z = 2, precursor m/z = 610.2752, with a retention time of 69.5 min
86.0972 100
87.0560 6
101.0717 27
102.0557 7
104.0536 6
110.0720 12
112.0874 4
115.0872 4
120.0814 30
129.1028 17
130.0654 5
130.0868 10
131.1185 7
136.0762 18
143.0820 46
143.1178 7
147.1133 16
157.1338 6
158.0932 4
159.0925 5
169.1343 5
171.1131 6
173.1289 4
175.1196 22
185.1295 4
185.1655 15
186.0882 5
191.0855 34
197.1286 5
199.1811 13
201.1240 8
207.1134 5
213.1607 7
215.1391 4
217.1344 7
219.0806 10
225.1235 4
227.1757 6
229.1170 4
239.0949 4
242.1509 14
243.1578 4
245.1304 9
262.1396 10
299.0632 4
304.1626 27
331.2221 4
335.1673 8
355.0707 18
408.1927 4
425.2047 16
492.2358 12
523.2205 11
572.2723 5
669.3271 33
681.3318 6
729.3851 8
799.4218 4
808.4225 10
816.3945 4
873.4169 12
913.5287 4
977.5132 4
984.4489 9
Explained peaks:
- 147.1133: y(1) +K
- 262.1396: y(2) +D
- 425.2047: y(3) +Y
- 572.2723: y(4) +F
- 669.3271: y(5) +P
- 335.1673: y(5) 2+
- 816.3945: y(6) +F
- 873.4169: y(7) +G
- 219.0806: b(2) +SM
- 129.1028: y(1)-H2O
- 130.0868: y(1)-NH3
- 984.4489: y(8)-NH3
- 492.2358: y(8)-H2O 2+
- 191.0855: a(2)
- 408.1927: int PFY
- 523.2205: int PFYD
- 101.0717: immonium Q
- 104.0536: immonium M
- 120.0814: immonium F
- 136.0762: immonium Y
Top candidate: SMQGFPFYDK, probability 0.99
Molecular formula: C57H78N12O16S
Monoisotopic mass: 1218.5379 Da
Mass error: -1.7 ppm
Share of listed intensity explained: 39%
Cleavages seen: 8 of 9
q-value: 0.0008
Protein match: U1 small nuclear ribonucleoprotein A (SNRPA, P09012)
Residues whose order the peaks leave open: S1-M2

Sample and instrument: The material is from Homo sapiens. Urea denaturation and sonication, DTT reduction, iodoacetamide alkylation, LysC/trypsin overnight digestion, C18 StageTip cleanup; label-free LC-MS/MS on Orbitrap instruments. Recorded for this sample: time: 3 h; method: label-free. Digestion was done with trypsin. Precursor fragmentation: HCD.